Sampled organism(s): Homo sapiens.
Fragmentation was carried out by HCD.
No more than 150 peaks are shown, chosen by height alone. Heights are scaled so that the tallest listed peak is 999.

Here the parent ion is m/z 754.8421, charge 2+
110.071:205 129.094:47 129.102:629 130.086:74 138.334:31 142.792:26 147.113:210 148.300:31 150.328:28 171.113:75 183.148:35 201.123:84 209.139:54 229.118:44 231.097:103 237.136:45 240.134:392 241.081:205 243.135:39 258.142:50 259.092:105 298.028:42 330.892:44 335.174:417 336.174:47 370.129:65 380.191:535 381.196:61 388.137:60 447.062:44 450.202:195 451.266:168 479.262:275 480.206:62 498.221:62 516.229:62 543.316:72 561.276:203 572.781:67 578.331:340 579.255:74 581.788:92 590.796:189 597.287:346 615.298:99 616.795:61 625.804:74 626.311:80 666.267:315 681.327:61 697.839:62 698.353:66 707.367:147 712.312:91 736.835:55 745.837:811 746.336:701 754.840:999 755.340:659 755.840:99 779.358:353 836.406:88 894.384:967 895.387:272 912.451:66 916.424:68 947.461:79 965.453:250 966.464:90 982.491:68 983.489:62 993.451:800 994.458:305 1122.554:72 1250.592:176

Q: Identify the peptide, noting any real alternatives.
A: EEEKVDISEDGMK
Assignment confidence: 99%

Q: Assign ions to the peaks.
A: y1 147.113 | y3 335.174 | y4 450.202 | y6 666.267 | y7 779.358 | y8 894.384 | y9 993.451 | y10^2+ 561.276 | y11 1250.592 | y11^2+ 625.804 | b2 259.092 | b3 388.137 | b4 516.229 | b5 615.298 | y1-H2O 129.102 | y1-NH3 130.086 | y11-H2O^2+ 616.795 | b2-H2O 241.081 | b3-H2O 370.129 | b4-H2O 498.221 | b5-H2O 597.287 | b6-H2O 712.312 | a2 231.097 | p-H2O^2+ 745.837 | p^2+ 754.840 | IS internal 201.123 | DI internal 229.118 | EK-H2O internal 240.134 | EK internal 258.142 | y3 13C 336.174 | y11^2+ 13C 626.311 | p-H2O^2+ 13C 746.336 | p^2+ 13C 755.340 | p^2+ 13C2 755.840 | y8 13C 895.387 | y9 13C 994.458

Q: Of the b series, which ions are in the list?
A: b2, b3, b4 and b5.